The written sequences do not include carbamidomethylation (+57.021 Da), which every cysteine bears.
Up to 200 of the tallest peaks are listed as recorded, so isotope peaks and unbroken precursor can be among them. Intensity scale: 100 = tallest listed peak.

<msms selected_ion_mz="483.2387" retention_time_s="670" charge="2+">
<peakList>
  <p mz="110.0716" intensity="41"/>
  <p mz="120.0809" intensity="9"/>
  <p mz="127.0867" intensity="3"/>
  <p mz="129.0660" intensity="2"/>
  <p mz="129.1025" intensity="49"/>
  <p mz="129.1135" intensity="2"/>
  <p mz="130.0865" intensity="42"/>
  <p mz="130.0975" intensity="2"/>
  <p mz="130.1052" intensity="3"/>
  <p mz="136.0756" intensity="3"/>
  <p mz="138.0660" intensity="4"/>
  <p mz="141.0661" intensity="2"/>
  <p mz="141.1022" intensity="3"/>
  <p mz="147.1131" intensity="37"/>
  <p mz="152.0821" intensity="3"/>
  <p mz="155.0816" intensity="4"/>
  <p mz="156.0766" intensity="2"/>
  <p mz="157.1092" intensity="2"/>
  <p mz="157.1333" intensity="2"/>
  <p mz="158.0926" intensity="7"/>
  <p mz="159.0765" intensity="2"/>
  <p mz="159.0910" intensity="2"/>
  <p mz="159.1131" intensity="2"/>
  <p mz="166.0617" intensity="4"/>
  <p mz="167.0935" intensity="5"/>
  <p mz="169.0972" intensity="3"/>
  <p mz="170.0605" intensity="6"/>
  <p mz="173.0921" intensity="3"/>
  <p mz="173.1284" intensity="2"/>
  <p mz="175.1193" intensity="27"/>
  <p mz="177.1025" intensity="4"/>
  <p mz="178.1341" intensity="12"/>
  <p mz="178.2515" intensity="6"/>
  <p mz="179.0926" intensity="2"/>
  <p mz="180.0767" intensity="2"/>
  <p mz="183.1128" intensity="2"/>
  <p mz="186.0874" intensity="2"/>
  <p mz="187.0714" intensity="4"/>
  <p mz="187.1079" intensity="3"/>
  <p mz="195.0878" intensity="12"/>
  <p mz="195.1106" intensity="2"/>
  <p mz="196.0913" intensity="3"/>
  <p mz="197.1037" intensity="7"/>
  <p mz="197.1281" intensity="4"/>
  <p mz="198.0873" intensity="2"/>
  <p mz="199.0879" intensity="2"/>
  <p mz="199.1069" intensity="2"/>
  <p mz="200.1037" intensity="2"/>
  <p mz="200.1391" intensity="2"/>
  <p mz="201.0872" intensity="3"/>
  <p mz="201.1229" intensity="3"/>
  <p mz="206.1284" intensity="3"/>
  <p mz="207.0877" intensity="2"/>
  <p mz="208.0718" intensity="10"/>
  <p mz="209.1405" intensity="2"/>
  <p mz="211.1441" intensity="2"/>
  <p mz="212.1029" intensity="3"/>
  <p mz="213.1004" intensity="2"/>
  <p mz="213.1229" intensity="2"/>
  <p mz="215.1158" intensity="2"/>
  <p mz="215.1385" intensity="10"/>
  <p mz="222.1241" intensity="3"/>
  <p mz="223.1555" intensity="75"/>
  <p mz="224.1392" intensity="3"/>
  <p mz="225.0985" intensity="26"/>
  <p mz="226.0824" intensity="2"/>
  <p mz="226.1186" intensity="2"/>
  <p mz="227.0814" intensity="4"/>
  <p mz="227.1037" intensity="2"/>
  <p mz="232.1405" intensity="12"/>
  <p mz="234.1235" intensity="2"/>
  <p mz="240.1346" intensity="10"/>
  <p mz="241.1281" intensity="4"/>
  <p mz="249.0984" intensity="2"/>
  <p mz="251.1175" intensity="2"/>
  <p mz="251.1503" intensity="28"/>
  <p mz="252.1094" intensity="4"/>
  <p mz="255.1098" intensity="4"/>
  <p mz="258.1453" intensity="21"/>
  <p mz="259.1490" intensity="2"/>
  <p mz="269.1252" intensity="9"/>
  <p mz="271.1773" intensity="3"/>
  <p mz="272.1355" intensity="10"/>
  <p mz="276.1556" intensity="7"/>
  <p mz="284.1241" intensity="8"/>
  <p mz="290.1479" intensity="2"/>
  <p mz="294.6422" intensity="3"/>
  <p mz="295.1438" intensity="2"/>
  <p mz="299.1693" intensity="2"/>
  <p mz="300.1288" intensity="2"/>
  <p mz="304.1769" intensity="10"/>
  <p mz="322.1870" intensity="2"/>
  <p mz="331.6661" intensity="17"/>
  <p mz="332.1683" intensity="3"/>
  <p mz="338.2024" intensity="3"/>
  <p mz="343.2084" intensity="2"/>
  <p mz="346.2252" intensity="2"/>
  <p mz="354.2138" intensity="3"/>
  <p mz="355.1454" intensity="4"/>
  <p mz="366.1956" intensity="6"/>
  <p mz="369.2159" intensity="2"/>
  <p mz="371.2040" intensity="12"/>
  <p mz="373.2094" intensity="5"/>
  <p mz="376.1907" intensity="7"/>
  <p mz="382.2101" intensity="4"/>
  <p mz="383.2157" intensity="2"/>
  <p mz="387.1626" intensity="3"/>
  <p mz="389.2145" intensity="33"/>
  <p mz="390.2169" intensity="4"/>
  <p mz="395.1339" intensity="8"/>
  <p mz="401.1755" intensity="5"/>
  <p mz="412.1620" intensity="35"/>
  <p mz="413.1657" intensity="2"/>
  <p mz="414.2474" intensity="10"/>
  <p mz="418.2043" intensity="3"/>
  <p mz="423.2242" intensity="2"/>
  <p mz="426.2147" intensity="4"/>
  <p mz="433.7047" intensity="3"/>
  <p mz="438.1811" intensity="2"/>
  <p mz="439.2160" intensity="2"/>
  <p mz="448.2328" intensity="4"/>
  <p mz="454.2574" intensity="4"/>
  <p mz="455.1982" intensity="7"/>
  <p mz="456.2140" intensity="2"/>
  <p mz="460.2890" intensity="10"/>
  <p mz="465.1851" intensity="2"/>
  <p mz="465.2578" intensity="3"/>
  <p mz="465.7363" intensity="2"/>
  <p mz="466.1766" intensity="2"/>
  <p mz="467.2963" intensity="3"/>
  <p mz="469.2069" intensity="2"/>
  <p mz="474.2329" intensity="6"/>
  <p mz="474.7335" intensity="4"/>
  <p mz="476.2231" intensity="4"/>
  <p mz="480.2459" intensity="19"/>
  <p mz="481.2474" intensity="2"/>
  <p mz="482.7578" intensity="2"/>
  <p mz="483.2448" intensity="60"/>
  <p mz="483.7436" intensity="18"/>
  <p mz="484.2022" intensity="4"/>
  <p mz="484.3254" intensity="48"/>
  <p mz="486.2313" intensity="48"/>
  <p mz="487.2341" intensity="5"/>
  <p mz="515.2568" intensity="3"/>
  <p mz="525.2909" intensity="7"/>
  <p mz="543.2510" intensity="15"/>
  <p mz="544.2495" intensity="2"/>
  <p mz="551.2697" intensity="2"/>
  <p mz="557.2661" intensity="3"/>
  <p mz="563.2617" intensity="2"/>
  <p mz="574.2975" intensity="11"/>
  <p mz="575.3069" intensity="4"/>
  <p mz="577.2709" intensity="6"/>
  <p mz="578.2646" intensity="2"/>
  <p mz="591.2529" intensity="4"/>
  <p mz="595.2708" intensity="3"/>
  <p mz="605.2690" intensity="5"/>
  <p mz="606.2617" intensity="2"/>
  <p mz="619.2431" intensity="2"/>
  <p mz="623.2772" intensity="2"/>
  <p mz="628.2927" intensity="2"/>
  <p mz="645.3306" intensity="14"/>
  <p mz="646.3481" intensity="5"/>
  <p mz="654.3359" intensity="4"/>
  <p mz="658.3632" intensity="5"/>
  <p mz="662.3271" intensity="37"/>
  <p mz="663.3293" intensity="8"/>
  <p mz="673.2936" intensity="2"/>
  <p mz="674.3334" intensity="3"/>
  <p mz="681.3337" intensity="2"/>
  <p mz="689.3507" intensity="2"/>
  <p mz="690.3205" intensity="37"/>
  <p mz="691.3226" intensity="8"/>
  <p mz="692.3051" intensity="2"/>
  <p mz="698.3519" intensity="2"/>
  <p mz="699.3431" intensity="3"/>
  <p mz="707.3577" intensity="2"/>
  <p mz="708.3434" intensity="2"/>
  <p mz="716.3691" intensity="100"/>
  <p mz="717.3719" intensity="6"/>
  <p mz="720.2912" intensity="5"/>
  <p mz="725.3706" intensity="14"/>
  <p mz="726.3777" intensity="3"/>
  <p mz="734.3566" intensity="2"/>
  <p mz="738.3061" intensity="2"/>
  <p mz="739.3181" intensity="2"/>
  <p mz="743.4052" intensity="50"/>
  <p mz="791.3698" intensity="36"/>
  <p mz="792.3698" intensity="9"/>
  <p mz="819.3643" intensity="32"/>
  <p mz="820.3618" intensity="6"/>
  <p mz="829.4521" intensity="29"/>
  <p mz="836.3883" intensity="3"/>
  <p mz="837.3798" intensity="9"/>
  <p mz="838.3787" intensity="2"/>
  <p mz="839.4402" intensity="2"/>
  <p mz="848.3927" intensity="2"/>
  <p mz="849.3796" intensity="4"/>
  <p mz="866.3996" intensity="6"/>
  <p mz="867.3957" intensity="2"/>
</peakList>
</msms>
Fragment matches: Imm-F 120.0809; y1-H2O 129.1025; Imm-R 129.1135; y1-NH3 130.0865; y1 147.1131; a2 187.1079; y2-H2O 258.1453; y2-H2O isotope 259.1490; y2 276.1556; a3 343.2084; b3 371.2040; y6^2+ 376.1907; int(DRD) 387.1626; b7-H2O^2+ 401.1755; y3 423.2242; y7^2+ 433.7047; b4-NH3 469.2069; parent-H2O^2+ 474.2329; parent-H2O^2+ isotope 474.7335; int(RDGF) 476.2231; y4 480.2459; y4 isotope 481.2474; b4 486.2313; b4 isotope 487.2341; a5 515.2568; b5 543.2510; b5 isotope 544.2495; y5 595.2708; a6 662.3271; a6 isotope 663.3293; b6-NH3 673.2936; b6 690.3205; b6 isotope 691.3226; a7 791.3698; a7 isotope 792.3698; b7 819.3643; b7 isotope 820.3618; y7-H2O 848.3927; y7-NH3 849.3796; y7 866.3996; y7 isotope 867.3957
Candidate peptides:
1) VDRDGFEK	99%
Calculated mass: 964.4614 Da
Mass error: +1.5 ppm
Explained intensity: 31%
Cleavages seen: 7 of 7
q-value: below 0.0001
Neutral mass: 964.463 Da

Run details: Species of origin: Moorella thermoacetica ATCC 39073. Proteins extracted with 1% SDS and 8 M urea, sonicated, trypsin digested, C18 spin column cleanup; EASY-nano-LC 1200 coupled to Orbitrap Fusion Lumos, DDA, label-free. The sample: strain: ATCC 39073. The protease used was trypsin. Acquisition details: instrument Orbitrap Fusion Lumos, fragmentation HCD.